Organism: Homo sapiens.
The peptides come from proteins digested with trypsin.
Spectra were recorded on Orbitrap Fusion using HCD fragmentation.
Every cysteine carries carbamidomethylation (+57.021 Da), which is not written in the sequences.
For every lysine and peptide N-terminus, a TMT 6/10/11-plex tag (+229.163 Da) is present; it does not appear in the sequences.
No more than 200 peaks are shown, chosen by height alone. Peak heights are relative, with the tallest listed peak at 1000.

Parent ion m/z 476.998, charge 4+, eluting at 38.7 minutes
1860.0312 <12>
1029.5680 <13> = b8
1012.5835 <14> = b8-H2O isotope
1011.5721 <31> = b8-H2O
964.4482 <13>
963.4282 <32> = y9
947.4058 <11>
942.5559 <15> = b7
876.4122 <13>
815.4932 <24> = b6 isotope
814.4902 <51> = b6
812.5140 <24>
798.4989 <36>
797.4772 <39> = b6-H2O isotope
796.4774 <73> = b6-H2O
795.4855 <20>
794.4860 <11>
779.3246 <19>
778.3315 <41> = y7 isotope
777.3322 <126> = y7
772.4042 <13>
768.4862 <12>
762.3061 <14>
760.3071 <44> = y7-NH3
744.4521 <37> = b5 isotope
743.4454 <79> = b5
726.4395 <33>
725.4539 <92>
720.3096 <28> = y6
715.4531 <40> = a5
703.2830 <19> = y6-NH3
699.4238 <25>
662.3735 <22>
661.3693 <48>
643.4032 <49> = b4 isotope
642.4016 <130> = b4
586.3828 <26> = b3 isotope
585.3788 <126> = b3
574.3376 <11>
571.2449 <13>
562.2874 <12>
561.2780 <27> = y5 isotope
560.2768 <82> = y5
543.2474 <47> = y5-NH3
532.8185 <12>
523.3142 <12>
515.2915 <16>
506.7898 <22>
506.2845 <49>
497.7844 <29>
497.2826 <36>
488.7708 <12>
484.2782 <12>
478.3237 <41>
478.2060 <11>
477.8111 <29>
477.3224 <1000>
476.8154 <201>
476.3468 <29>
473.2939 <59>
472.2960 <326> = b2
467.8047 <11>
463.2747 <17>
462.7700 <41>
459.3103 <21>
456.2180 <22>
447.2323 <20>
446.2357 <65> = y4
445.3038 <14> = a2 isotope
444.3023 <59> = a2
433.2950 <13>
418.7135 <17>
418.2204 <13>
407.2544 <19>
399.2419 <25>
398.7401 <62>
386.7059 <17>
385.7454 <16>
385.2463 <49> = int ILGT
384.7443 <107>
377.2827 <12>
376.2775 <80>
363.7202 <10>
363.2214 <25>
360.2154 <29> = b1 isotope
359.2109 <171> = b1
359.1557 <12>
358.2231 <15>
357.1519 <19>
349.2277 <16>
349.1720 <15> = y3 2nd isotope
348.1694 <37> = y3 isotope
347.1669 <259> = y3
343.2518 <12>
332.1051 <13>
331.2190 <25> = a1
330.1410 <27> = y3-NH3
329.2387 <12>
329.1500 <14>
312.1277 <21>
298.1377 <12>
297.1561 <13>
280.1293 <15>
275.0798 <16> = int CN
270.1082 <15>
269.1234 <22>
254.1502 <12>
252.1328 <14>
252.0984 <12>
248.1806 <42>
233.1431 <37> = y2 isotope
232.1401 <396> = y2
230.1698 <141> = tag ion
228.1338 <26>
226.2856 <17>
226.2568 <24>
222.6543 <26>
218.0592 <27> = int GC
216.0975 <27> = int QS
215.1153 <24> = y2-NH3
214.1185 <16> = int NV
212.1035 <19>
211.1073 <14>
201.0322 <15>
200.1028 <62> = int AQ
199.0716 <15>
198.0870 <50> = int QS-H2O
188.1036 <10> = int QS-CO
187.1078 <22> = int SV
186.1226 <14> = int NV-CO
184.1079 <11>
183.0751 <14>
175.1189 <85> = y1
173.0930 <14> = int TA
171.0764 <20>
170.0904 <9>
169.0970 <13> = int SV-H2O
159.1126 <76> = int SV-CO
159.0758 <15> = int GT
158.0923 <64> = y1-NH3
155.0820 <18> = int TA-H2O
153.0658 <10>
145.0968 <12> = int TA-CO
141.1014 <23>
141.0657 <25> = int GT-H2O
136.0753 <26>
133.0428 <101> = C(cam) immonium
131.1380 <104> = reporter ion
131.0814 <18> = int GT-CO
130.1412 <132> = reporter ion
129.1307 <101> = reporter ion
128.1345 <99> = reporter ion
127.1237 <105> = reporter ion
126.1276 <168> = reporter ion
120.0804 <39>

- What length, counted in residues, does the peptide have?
  16 amino acid residues.

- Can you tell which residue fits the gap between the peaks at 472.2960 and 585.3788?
  For a gap of 113.0828, the match is leucine or isoleucine (L/I), with residue mass 113.0841.

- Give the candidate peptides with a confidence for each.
  EILGTAQSVGCNVDGR [0.99]